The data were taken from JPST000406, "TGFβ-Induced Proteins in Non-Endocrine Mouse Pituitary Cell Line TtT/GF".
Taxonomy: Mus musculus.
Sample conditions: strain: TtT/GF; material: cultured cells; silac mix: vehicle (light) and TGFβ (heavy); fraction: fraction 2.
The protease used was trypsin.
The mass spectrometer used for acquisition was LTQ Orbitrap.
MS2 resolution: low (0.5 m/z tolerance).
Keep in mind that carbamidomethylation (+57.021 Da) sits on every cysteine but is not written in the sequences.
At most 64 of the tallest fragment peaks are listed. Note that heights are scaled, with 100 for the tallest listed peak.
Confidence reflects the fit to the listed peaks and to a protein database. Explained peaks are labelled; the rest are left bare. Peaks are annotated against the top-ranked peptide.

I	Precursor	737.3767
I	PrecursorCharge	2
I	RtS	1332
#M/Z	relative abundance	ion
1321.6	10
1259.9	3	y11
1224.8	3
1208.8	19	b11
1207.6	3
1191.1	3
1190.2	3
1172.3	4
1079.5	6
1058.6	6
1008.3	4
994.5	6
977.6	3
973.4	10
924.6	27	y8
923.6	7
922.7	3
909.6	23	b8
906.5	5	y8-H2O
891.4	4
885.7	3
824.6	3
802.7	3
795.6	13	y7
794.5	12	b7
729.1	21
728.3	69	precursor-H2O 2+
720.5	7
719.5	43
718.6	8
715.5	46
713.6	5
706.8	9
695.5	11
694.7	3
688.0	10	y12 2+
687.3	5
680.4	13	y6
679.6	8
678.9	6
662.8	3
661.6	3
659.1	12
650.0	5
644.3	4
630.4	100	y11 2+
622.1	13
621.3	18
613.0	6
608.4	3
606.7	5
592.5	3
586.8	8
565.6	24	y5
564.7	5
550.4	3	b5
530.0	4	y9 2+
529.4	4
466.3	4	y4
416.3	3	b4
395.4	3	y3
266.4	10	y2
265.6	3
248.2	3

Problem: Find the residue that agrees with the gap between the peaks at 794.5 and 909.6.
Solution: Gap of 115.1 observed, consistent with residue mass 115.0 for aspartate (D).

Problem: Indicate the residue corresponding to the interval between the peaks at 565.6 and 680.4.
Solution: Gap of 114.8 observed, consistent with residue mass 115.0 for aspartate (D).

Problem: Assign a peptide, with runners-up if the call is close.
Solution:
  VDSNK[Label:13C(6)]EDDVAELK[Label:13C(6)] | confident

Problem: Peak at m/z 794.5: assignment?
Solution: m/z 794.5 is assigned as b7, that is, the first 7 residues (VDSNKED), charge 1+.